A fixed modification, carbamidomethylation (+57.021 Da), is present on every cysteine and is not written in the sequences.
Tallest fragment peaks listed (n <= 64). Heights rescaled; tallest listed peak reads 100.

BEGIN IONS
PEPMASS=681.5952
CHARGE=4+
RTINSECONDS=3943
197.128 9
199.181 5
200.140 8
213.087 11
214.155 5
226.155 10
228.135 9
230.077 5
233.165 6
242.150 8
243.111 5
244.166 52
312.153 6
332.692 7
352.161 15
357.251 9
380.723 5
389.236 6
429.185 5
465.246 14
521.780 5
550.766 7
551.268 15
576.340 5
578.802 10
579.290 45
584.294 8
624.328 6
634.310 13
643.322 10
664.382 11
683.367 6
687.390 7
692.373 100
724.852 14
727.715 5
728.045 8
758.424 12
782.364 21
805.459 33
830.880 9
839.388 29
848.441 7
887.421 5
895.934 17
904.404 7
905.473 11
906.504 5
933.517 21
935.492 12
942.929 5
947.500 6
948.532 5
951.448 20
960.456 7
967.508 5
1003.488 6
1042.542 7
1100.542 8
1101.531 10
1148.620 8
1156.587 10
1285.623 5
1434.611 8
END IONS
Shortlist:
  DVHINLIQLNDYEGGHFAAMQLPK (prob. 99%)
Modifications: none | Chemical formula: C122H187N33O36S | Calculated monoisotopic mass: 2722.3537 Da | Error: -0.7 ppm | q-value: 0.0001 | From protein: microsomal epoxide hydrolase (PSYICH_LOCUS11403, A0A9P0GHE1) | Organism: Psylliodes chrysocephalus | Neutral mass: 2722.352 Da
Peak annotations: 200.140 = int. IN-CO, 214.155 = int. IQ-CO, 226.155 = y2-H2O, 228.135 = int. IN, 230.077 = int. ND, 242.150 = int. IQ, 244.166 = y2, 352.161 = b3, 357.251 = y3, 465.246 = b4, 521.780 = y9^2, 578.802 = y11^2, 579.290 = b5, 634.310 = y12-H2O^2, 643.322 = y12^2, 664.382 = a6, 687.390 = y6, 692.373 = b6, 724.852 = y13^2, 758.424 = y7, 782.364 = y14^2, 805.459 = b7, 830.880 = y15-NH3^2, 839.388 = y15^2, 887.421 = y16-NH3^2, 895.934 = y16^2, 933.517 = b8, 951.448 = y17-NH3^2, 1042.542 = y9, 1156.587 = y11

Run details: Material from Psylliodes chrysocephalus was analysed. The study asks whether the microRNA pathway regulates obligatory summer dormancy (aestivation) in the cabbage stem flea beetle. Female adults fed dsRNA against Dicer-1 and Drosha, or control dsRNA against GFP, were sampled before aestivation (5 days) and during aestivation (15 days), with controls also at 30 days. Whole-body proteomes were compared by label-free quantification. Experimental condition: material: whole body, adult females (pool of 4). The sample was digested using trypsin. For these measurements the instrument was Q Exactive and fragmentation was done by HCD.